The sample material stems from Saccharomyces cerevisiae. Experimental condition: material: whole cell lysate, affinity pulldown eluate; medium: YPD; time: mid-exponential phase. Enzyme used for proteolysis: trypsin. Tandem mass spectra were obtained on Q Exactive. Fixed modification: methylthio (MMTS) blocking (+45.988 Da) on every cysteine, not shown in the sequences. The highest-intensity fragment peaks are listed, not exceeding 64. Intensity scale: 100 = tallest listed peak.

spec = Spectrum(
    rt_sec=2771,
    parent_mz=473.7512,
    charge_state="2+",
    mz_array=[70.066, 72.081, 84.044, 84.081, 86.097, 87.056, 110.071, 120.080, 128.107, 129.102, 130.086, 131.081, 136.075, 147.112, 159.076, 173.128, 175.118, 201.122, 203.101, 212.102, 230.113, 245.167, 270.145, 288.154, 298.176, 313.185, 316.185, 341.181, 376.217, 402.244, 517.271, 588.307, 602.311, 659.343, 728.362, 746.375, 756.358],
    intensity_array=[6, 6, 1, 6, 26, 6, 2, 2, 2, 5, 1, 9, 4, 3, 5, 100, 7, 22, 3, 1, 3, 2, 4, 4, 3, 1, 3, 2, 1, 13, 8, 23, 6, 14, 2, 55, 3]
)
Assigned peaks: 86.097 is imm L/I, 87.056 is imm N, 131.081 is internal-SA-CO, 159.076 is internal-SA, 173.128 is a2, 175.118 is y1, 201.122 is b2, 212.102 is internal-SAA-H2O, 230.113 is internal-SAA, 270.145 is b3-H2O, 288.154 is b3, 341.181 is b4-H2O, 402.244 is y3, 517.271 is y4, 588.307 is y5, 659.343 is y6, 728.362 is y7-H2O, 746.375 is y7
Best hit: SLSAADNIR
How sure: confident
Could also be: none
PTMs: none; Calculated mass: 945.4880 Da; Precursor mass error: -0.1 ppm; Bond coverage: 6 of 8; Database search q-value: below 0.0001; Observed mass: 945.488 Da; Order taken from the database: S1-L2, N7-I8